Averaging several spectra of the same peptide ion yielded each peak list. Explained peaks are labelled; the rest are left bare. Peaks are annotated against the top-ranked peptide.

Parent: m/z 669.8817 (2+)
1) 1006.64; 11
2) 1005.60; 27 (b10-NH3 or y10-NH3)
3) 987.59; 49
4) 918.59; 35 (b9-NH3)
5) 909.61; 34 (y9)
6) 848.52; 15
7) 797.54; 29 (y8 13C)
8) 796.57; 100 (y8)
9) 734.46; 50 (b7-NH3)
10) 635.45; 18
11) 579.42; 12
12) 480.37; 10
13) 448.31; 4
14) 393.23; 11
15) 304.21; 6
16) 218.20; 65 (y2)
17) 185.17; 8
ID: QMGLIHAIASVAK
Confidence in the match: good
Runners-up: none
Formula: C59H103N17O16S
Monoisotopic mass: 1337.7489 Da

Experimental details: The sample comes from Zea mays. Peptides were fragmented with HCD. Low-resolution MS/MS; allow 0.5 m/z on fragment masses.